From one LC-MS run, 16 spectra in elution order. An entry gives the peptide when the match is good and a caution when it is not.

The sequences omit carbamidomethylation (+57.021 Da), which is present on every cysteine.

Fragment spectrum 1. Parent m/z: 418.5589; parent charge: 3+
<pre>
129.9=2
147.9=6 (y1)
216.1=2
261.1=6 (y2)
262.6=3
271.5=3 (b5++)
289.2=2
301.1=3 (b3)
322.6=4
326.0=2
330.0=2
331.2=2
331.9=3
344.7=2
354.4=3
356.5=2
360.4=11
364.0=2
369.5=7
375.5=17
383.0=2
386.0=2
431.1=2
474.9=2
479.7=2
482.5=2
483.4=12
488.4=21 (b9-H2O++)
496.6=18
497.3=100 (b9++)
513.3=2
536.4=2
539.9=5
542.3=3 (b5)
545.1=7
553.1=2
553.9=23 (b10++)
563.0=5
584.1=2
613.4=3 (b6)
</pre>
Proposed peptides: {"SGRIQAKN[Deamidated]HLE": 0.95}
Calculated monoisotopic mass: 1252.6524 Da; Bonds covered: 5 of 10; Protein match: Probable heat shock protein ssa2 (ssa2, O59855); Order not shown by the fragments: S1-R3, I4-Q5, K7-H9

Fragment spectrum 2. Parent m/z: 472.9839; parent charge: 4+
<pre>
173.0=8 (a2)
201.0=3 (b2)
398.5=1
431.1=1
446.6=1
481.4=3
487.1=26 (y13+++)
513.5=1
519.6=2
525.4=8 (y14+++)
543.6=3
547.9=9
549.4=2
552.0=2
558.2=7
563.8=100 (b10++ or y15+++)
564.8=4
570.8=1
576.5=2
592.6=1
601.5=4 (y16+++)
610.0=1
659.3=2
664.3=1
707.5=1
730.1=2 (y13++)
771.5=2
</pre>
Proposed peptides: {"SLDDPNLKDKVDASDKE": 0.99}
Calculated monoisotopic mass: 1887.9062 Da; Bonds covered: 4 of 16; Order not shown by the fragments: P5-E17

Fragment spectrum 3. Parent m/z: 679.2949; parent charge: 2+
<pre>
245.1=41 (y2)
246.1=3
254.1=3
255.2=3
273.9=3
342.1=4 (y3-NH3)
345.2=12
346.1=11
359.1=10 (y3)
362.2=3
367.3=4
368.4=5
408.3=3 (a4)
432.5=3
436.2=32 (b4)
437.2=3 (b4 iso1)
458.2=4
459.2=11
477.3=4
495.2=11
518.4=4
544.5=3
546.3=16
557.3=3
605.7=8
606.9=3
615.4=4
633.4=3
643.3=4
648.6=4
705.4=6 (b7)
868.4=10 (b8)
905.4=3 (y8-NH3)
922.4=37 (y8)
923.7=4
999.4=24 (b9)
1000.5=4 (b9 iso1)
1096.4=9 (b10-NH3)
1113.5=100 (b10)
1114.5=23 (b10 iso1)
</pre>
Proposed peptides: {"HGIQPN[Deamidated]GYMNPE": 0.95}
Calculated monoisotopic mass: 1356.5769 Da; Bonds covered: 5 of 11; Protein match: Tubulin alpha-2 chain (tub1, P04689); Order not shown by the fragments: H1-Q4, P5-G7, P11-E12

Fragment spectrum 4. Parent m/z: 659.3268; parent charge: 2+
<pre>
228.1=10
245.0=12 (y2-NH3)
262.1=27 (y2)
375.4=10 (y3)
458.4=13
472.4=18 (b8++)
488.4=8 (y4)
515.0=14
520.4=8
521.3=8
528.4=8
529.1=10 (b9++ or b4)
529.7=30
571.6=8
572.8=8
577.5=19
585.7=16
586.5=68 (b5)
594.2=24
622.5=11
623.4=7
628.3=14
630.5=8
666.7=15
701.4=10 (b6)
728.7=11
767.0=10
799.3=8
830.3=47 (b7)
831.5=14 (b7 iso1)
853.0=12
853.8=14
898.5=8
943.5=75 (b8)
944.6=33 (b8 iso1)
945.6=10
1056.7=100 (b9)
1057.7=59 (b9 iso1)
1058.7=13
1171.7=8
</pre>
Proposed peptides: {"ICVRGDELLNE": 0.99}
Calculated monoisotopic mass: 1316.6395 Da; Bonds covered: 5 of 10; Protein match: Curved DNA-binding protein (cdb4, Q09184); Order not shown by the fragments: I1-G5, N10-E11

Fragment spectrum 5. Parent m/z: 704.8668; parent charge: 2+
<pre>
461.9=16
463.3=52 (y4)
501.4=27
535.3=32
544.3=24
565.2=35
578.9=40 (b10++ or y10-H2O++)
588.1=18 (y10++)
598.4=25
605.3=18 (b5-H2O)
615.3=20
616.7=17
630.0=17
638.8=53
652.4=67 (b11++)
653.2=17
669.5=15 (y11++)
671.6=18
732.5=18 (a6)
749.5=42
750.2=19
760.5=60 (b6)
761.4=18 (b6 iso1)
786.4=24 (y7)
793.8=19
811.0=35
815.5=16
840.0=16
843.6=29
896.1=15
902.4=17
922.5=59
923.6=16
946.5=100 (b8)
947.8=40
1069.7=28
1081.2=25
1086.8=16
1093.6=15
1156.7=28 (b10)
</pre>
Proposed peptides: {"AYFKIHGEPLFS": 0.99}
Calculated monoisotopic mass: 1407.7187 Da; Bonds covered: 7 of 11; Protein match: Fructose-bisphosphate aldolase (fba1, P36580); Order not shown by the fragments: F3-I5, G7-E8, P9-L10

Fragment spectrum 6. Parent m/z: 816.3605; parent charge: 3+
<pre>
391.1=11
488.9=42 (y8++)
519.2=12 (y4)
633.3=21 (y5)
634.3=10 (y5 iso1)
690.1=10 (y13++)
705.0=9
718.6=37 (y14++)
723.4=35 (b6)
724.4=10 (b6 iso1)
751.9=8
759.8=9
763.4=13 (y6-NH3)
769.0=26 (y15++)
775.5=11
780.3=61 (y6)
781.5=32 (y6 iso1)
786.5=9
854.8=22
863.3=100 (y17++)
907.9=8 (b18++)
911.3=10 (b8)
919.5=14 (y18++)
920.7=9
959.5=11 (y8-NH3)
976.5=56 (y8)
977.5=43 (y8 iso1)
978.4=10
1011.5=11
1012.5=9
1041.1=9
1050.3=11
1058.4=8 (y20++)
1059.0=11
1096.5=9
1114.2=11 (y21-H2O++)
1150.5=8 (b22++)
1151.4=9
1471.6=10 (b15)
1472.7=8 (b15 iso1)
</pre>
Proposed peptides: {"AMQ[Deamidated]YDLSTTGGNSGSPVFNEKNE": 0.50, "AMQYDLSTTGGN[Deamidated]SGSPVFNEKNE": 0.40}
Protein match: Glutamyl endopeptidase (sspA, P0C1U8)

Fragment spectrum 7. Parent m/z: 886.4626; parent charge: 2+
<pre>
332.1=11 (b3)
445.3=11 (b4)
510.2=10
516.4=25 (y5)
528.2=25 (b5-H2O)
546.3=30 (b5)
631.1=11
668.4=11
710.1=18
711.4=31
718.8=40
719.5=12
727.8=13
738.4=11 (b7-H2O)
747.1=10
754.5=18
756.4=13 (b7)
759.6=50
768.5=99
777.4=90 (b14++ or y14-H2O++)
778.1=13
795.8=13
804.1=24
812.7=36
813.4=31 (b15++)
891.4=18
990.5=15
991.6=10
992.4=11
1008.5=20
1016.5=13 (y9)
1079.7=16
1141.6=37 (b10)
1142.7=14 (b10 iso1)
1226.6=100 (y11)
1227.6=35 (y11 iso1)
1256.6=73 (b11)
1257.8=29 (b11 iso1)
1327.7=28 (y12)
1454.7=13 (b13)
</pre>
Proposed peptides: {"SIMLTPLKEQDPTVAE": 0.99}
Calculated monoisotopic mass: 1770.9074 Da; Bonds covered: 8 of 15; Protein match: Probable serine hydroxymethyltransferase, cytosolic (SPAC24C9.12c, O13972); Order not shown by the fragments: S1-M3, P6-L7, K8-Q10, P12-T13, V14-A15

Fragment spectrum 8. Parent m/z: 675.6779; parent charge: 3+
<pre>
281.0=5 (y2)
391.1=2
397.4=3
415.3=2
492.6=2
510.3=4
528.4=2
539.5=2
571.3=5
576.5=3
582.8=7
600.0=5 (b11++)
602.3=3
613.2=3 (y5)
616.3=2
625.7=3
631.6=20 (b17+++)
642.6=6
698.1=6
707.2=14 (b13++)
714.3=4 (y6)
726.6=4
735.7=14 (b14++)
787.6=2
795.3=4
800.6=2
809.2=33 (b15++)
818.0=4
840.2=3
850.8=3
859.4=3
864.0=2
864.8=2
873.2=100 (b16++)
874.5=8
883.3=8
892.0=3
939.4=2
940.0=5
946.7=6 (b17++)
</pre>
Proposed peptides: {"AYAHQLLTSRGLTGFQFD": 0.90}
Calculated monoisotopic mass: 2024.0116 Da; Bonds covered: 7 of 17; Protein match: Cell division cycle protein 48 (cdc48, Q9P3A7); Order not shown by the fragments: A1-G11

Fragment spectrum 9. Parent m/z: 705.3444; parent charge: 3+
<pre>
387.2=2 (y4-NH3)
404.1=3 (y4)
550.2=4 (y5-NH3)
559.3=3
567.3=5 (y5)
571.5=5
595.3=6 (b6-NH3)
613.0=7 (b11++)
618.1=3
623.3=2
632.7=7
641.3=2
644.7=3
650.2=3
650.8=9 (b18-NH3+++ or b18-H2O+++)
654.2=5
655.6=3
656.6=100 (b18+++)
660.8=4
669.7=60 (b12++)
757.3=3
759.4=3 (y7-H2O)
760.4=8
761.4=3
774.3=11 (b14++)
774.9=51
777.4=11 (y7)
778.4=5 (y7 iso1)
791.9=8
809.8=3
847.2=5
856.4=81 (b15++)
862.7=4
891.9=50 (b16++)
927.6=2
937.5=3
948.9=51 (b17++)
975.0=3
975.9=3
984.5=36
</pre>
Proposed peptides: {"KN[Deamidated]GTPISSWHDIPLYANAE": 0.75}

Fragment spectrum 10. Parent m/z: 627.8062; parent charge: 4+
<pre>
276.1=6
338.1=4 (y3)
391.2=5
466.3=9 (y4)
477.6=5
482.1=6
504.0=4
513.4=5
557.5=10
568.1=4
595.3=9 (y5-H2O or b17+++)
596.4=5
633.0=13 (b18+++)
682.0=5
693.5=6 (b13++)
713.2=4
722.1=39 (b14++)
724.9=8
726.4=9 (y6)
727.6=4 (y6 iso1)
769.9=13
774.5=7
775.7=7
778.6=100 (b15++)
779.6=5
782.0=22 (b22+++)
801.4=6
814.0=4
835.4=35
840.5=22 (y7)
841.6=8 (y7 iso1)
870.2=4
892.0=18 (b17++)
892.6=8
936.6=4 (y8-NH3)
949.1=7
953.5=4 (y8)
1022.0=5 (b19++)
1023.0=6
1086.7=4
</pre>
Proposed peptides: {"TKGDVENHDSSTNGLINLFKN[Deamidated]GF": 0.95}
Calculated monoisotopic mass: 2507.1928 Da; Bonds covered: 9 of 22; Protein match: Glucose-6-phosphate isomerase (pgi1, P78917); Order not shown by the fragments: T1-N13, N21-G22

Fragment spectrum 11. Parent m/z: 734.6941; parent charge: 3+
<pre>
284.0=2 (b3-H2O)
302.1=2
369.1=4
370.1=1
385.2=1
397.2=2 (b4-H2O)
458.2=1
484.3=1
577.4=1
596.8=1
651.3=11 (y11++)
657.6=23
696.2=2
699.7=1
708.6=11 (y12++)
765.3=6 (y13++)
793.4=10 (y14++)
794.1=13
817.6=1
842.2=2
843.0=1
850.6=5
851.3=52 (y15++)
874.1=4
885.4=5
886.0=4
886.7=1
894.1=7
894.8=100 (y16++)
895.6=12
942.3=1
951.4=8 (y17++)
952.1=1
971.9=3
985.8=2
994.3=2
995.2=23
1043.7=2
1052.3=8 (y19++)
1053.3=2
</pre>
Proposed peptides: {"VDSLSN[Deamidated]GIDFSSSITRARFE": 0.75}

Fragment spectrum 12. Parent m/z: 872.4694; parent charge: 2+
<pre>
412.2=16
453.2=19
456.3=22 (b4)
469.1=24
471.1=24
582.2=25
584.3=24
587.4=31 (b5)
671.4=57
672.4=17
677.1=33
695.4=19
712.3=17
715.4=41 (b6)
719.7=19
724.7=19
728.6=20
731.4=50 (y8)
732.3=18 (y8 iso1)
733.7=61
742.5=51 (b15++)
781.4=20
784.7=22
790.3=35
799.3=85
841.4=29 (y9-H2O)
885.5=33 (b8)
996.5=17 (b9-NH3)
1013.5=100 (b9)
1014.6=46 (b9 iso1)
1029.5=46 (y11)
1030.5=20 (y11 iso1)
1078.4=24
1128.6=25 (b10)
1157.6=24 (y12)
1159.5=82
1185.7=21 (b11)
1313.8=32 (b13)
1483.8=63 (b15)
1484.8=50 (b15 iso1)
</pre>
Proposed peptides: {"TIKIMQGLQN[Deamidated]GGAGIIE": 0.98}
Calculated monoisotopic mass: 1742.9237 Da; Bonds covered: 9 of 16; Protein match: Tryptophan synthase (trp2, O13831); Order not shown by the fragments: T1-I4, G7-L8, G12-A13, G14-I15, I16-E17

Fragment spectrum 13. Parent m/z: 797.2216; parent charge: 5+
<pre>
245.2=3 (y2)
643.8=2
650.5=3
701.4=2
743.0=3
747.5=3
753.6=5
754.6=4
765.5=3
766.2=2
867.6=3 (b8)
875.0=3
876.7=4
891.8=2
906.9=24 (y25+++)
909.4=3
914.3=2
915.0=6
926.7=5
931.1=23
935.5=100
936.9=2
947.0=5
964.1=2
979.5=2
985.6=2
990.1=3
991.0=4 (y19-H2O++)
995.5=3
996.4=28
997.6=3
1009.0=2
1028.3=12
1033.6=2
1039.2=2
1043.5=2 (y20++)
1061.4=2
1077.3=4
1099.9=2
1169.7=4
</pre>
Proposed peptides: {"VVLKNSIIEPGIYDLIKSAPWPKTDSSAGVDKAENPE with an M+1 precursor": 0.35, "VVLKN[Deamidated]SIIEPGIYDLIKSAPWPKTDSSAGVDKAENPE": 0.15, "VVLKNSIIEPGIYDLIKSAPWPKTDSSAGVDKAEN[Deamidated]PE": 0.05}

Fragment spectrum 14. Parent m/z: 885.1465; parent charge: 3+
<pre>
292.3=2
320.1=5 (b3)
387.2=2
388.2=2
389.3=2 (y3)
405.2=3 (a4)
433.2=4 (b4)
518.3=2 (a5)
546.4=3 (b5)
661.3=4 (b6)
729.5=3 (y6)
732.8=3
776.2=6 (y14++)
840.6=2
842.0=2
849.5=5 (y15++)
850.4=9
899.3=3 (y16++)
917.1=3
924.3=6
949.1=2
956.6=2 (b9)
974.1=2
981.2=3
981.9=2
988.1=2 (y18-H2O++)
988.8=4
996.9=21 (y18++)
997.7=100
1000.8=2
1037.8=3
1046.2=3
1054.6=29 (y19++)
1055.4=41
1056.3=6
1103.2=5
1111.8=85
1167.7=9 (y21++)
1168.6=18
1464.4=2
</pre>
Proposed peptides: {"N[Deamidated]GFILDPVVFSPQHTVGDVLKIKE": 0.85}
Calculated monoisotopic mass: 2652.4163 Da; Bonds covered: 9 of 23; Protein match: Inosine-5'-monophosphate dehydrogenase (gua1, O14344); Order not shown by the fragments: N1-F3, P7-V8, S11-D18, V19-K21, I22-E24

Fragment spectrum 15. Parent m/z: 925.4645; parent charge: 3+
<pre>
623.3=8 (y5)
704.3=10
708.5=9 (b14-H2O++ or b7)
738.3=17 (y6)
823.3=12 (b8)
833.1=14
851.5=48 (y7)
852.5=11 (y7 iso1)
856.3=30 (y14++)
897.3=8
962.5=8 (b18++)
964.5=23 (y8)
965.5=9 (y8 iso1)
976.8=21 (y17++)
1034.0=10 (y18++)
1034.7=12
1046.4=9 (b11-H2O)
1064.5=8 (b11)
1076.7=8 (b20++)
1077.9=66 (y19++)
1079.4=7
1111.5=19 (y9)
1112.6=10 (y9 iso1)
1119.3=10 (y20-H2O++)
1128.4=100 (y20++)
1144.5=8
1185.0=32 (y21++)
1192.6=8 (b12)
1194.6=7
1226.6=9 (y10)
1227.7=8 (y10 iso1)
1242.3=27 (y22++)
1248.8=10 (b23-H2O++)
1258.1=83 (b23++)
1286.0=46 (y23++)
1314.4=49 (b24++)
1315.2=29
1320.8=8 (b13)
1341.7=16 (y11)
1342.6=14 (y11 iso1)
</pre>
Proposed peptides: {"GFSDLTSDAGLKQLN[Deamidated]DFLLDKSFIE": 0.95}
Calculated monoisotopic mass: 2773.3698 Da; Bonds covered: 19 of 24; Protein match: Elongation factor 1-beta (tef5, O74173); Order not shown by the fragments: G1-F2, A9-L11, K21-F23

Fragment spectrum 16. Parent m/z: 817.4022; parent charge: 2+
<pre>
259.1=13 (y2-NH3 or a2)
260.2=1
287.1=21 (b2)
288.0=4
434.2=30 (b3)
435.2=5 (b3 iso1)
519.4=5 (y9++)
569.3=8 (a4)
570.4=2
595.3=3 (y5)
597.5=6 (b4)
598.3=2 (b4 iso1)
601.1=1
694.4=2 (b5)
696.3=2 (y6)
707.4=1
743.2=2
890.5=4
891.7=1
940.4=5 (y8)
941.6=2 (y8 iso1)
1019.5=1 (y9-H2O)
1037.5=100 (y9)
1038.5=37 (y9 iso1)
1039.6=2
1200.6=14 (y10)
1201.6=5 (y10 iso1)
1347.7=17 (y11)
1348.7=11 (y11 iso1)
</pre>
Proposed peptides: {"[Delta:H(2)C(2)]-LFFYPPFTTMSKE": 0.80}

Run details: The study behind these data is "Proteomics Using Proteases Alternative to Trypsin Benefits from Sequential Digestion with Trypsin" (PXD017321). The sample comes from Schizosaccharomyces pombe OY26. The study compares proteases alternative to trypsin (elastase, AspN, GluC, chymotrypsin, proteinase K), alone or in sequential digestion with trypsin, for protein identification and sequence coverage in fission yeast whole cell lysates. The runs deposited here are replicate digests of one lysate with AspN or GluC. Enzymatic digestion was performed using Glu-C. Peptides were fragmented with CID and the spectra were recorded on LTQ Orbitrap Elite. MS2 resolution: low (0.5 m/z tolerance).